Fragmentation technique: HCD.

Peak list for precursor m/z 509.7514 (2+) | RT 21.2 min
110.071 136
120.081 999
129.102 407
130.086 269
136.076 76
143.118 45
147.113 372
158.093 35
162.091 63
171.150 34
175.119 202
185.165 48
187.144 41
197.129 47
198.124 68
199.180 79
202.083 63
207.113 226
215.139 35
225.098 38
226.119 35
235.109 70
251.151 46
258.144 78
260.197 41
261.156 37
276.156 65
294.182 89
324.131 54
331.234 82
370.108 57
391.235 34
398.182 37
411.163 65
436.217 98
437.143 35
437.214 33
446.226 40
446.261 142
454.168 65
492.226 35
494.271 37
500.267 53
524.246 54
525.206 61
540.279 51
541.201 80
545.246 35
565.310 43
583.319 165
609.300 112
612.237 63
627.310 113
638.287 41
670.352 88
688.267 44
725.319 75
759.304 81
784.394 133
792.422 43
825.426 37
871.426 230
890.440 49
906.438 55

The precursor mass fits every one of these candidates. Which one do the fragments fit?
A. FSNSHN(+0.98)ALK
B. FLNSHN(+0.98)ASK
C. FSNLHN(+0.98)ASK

A, FSNSHN(+0.98)ALK. Matched b and y ions by option: 12 for A, 4 for B and 6 for C.

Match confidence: very high
Fragment matches: {"147.113": "y1+", "260.197": "y2+", "331.234": "y3+", "446.261": "y4+", "583.319": "y5+", "670.352": "y6+", "784.394": "y7+", "871.426": "y8+", "436.217": "y8++", "235.109": "b2+", "688.267": "b6+", "759.304": "b7+", "129.102": "y1-H2O+", "130.086": "y1-NH3+", "207.113": "a2+", "202.083": "internal SN", "225.098": "internal SH", "324.131": "internal HN(+0.98)A", "411.163": "internal SHN(+0.98)A", "437.214": "internal HN(+0.98)AL", "454.168": "internal NSHN(+0.98)", "110.071": "immonium H", "120.081": "immonium F"}